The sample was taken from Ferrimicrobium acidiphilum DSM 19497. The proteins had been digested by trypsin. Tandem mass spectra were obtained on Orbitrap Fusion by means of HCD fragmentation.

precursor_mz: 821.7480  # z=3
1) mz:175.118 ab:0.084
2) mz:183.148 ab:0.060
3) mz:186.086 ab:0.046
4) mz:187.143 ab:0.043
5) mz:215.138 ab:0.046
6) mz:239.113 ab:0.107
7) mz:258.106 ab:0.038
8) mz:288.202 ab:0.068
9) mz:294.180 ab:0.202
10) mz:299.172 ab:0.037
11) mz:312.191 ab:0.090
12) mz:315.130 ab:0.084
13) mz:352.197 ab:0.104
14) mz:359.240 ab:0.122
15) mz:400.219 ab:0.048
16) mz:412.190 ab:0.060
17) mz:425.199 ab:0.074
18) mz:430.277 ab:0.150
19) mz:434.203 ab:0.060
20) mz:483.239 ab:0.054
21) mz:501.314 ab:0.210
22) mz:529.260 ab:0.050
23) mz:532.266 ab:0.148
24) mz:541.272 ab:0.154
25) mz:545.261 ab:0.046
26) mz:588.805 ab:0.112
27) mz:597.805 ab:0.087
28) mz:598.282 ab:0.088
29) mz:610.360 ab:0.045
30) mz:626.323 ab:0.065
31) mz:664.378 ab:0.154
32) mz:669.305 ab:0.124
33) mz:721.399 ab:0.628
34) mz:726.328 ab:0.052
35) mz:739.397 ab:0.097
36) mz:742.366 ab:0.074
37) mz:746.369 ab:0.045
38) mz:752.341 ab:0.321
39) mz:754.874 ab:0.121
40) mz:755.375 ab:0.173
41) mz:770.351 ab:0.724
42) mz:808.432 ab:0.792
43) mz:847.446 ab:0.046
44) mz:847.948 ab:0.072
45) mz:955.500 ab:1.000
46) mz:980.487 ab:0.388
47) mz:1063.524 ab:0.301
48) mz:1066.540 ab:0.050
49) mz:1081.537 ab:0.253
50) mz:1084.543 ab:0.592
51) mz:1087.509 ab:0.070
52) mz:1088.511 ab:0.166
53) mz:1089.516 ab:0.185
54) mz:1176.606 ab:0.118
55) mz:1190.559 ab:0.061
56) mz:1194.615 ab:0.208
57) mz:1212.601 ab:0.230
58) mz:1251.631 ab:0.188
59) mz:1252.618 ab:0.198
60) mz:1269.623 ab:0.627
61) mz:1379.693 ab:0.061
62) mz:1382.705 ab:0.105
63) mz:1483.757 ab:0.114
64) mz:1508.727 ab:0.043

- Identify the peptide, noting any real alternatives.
  THLMDATPITLGQEFSGYAAAIR
Reliability: 99%
Close rivals: none

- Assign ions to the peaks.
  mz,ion
175.12,y1
186.09,internal GQ
187.14,internal IT-CO
215.14,internal IT
239.11,b2
258.11,internal QE
288.20,y2
294.18,internal TPI-H2O
299.17,internal LGQ
312.19,internal TPI
315.13,internal GQE
352.20,b3
359.24,y3
400.22,internal TLGQ
425.20,b8-H2O^2
430.28,y4
434.20,b8^2
483.24,b4
501.31,y5
532.27,b10-H2O^2
541.27,b10^2
588.81,b11-H2O^2
610.36,internal PITLGQ
626.32,b12^2
664.38,y6
669.31,b6
721.40,y7
746.37,b14-NH3^2
752.34,b7-H2O
754.87,b14^2
755.38,b14^2+i
770.35,b7
808.43,y8
847.45,y16^2
847.95,y16^2+i
955.50,y9
980.49,b9
1063.52,b10-H2O
1066.54,y10-H2O
1081.54,b10
1084.54,y10
1088.51,b21^2
1176.61,b11-H2O
1194.62,b11
1212.60,y11
1251.63,b12
1269.62,y12
1379.69,b13
1382.71,y13
1483.76,y14
1508.73,b14

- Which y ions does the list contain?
  y1, y2, y3, y4, y5, y6, y7, y8, y9, y10, y11, y12, y13, y14 and y16.